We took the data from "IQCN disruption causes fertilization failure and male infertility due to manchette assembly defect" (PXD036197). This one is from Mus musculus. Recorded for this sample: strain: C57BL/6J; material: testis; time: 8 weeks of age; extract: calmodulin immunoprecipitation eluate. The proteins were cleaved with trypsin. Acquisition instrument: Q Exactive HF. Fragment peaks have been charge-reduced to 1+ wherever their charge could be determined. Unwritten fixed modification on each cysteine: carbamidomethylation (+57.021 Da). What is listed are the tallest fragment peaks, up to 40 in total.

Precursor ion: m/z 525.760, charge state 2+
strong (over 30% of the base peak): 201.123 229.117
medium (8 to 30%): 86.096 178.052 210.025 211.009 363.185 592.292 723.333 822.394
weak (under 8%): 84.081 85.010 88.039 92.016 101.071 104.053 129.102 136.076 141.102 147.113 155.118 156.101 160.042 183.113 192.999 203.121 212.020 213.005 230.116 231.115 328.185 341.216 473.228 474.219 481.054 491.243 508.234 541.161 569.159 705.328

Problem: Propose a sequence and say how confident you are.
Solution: DIVMTQSQ(deam)K
Probability correct: 95%

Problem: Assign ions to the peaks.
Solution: 84.081 = immonium K-NH3 | 86.096 = immonium L/I | 88.039 = a1 | 101.071 = immonium Q | 104.053 = immonium M | 129.102 = y1-H2O | 147.113 = y1 | 201.123 = a2 | 203.121 = internal VM-CO | 229.117 = b2 | 231.115 = internal VM | 328.185 = b3 | 363.185 = y3 | 473.228 = y4-H2O | 474.219 = y4-NH3 | 491.243 = y4 | 592.292 = y5 | 705.328 = y6-H2O | 723.333 = y6 | 822.394 = y7